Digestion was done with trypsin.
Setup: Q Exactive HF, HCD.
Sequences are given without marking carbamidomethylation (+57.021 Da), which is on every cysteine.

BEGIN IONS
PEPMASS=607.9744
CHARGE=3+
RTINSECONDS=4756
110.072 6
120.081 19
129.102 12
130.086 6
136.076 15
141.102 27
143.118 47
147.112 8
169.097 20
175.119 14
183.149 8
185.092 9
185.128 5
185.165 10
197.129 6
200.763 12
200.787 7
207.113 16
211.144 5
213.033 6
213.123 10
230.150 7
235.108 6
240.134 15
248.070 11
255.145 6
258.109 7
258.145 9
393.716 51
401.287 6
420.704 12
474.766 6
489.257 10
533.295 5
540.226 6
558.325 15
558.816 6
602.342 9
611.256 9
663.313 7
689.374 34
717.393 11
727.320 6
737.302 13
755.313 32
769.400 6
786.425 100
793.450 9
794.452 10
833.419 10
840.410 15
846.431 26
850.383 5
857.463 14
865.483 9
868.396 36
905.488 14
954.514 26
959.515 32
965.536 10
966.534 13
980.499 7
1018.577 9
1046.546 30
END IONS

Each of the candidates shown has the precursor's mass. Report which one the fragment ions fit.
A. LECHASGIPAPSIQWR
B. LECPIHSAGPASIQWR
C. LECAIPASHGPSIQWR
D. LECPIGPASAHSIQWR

The answer is LECHASGIPAPSIQWR, option A.

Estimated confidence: very strong
Peak assignments: y(6) (786.425), y(6)²⁺ (393.716), b(8) (868.396), y(5) (689.374), b(7) (755.313), y(8) (954.514), internal SGI-H2O (240.134), y(7) (857.463), y(1) (175.119), b(7)-H2O (737.302), y(3) (489.257), y(4) (602.342), b(5) (611.256), internal SGI (258.145), a(7) (727.320), y(6)-NH3 (769.400), imm. H (110.072), b(4) (540.226), b(8)-H2O (850.383)